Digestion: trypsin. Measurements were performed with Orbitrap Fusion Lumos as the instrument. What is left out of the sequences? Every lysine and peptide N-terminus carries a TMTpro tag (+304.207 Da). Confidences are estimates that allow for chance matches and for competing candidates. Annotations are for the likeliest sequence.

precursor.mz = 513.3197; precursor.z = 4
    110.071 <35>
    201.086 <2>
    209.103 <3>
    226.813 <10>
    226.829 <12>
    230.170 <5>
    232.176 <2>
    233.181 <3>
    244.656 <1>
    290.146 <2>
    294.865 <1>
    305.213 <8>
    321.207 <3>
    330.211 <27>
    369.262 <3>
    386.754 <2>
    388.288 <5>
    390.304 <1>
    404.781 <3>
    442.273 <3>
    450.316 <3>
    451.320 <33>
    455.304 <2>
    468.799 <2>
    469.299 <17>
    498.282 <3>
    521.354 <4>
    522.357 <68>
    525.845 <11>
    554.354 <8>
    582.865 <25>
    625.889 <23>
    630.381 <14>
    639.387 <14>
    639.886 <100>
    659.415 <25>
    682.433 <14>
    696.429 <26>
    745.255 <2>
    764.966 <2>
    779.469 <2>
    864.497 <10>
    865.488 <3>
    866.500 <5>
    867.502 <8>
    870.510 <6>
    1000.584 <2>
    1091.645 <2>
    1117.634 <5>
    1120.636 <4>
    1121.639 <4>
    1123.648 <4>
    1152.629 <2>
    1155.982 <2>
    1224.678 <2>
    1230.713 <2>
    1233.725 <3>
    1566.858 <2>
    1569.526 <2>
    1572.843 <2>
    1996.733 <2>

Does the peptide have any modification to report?
Nope.

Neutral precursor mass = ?
Evaluating 4 × (m/z − 1.00728) gives 2049.250 Da.

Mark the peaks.
y1 +K: 451.320
y2 +A: 522.357
y3 +H: 659.415
y3^2+: 330.211
y4^2+ +I: 386.754
y7 +GGN: 1000.584
b1^2+ +K: 369.262
b2^2+ +A: 404.781
b3^2+ +E: 469.299
b4^2+ +L: 525.845
b5^2+ +G: 554.354
b6^2+ +G: 582.865
b7^2+ +N: 639.886
b8^2+ +I: 696.429
int AE: 201.086
int HA: 209.103
immonium H: 110.071
cleaved tag: 305.213

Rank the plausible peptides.
KAELGGNIHAK - near certain, 99%

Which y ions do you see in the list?
y1, y2, y3, y4 and y7.

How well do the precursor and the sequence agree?
The mass error is -0.9 ppm, as the calculated m/z is 513.3202.

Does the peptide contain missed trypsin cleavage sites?
Missed sites: 1, after K1.

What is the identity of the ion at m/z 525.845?
Assignment for m/z 525.845: b4^2+, i.e. the first 4 residues (KAEL), charge 2+.